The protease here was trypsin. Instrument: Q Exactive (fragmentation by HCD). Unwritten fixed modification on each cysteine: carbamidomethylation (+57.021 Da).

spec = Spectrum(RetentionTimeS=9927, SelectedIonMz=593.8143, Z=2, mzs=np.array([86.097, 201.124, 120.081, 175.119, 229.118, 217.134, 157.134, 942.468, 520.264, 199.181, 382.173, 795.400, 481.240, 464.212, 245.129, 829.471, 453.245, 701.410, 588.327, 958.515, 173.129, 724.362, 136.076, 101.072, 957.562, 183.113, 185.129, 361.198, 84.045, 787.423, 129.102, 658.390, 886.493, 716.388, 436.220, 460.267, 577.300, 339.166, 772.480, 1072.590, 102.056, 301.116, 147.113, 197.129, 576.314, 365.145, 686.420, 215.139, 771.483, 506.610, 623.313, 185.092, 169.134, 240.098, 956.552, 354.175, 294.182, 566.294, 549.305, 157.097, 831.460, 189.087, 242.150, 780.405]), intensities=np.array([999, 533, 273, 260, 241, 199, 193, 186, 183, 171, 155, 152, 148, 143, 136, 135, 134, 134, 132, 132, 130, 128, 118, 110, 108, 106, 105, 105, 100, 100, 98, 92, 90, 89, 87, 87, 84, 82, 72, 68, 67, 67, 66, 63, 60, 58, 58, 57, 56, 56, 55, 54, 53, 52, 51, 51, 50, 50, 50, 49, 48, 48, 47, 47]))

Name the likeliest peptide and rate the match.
{"DLEQLQVWR": "99%"}

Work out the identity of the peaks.
84.045 = immonium E-H2O, 86.097 = immonium L/I, 101.072 = immonium Q, 102.056 = immonium E, 175.119 = y1, 201.124 = a2, 229.118 = b2, 361.198 = y2, 460.267 = y3, 588.327 = y4, 701.410 = y5, 829.471 = y6, 958.515 = y7
Likely interfering peptide: FPFATGYLDR, charge 2, m/z 593.80; its peaks: 245.129 = b2, 566.294 = y4, 623.313 = y5, 724.362 = y6, 795.400 = y7, 942.468 = y8